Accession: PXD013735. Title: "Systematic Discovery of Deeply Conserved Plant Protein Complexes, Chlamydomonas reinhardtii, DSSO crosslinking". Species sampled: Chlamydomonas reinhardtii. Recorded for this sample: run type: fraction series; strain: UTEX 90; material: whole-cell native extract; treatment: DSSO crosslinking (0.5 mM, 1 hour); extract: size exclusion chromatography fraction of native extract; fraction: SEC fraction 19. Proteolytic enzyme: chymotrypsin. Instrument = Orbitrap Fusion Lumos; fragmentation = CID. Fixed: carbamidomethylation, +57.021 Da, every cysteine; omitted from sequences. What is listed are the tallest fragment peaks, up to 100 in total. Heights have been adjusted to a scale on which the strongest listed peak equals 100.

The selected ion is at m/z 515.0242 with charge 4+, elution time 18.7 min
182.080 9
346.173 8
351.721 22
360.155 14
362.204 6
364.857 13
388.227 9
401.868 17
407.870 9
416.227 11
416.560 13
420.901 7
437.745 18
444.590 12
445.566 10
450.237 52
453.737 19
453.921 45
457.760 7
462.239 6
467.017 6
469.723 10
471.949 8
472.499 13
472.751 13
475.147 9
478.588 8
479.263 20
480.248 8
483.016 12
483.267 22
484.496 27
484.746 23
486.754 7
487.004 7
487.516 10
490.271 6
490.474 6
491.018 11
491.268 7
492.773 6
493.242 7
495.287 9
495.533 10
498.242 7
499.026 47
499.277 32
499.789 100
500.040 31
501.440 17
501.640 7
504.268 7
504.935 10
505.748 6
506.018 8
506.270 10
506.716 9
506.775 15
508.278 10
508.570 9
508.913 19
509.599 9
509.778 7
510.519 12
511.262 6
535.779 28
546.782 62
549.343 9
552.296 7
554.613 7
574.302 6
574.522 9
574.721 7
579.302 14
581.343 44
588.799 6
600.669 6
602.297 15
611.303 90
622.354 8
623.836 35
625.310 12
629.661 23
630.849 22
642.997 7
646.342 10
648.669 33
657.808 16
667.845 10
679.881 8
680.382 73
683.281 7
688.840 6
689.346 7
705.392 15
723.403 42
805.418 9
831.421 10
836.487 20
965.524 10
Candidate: IGPKPETIEAM[+15.9949]GDKTAARR
ID confidence: very high, 99%
PTMs: oxidation on M11; Monoisotopic mass: 2056.0735 Da; Share of listed intensity explained: 38%; Organism: Chlamydomonas reinhardtii; Observed mass: 2056.068 Da; Residues the ladder does not order: P3-K4, P5-E6, G12-D13, K14-R19
Interpreted peaks: 351.72 -> y6++; 362.20 -> b7++; 364.86 -> y10+++; 407.87 -> y11+++; 437.75 -> y8++; 445.57 -> y12+++; 472.50 -> y17++++; 472.75 -> y17++++ isotope; 479.26 -> y9-CH4SO++; 483.27 -> b9++; 486.75 -> y18++++; 487.00 -> y18++++ isotope; 499.03 -> prec-CH4SO++++; 499.28 -> prec-CH4SO++++ isotope; 509.78 -> b10-H2O++; 510.52 -> prec-H2O++++; 511.26 -> y9++; 546.78 -> y10++; 554.61 -> y15+++; 579.30 -> y11-CH4SO++; 602.30 -> y11-H2O++; 611.30 -> y11++; 622.35 -> b6+; 629.66 -> y17+++; 648.67 -> y18+++; 667.85 -> y12++; 705.39 -> b7-H2O+; 723.40 -> b7+; 831.42 -> y15++; 836.49 -> b8+; 965.52 -> b9+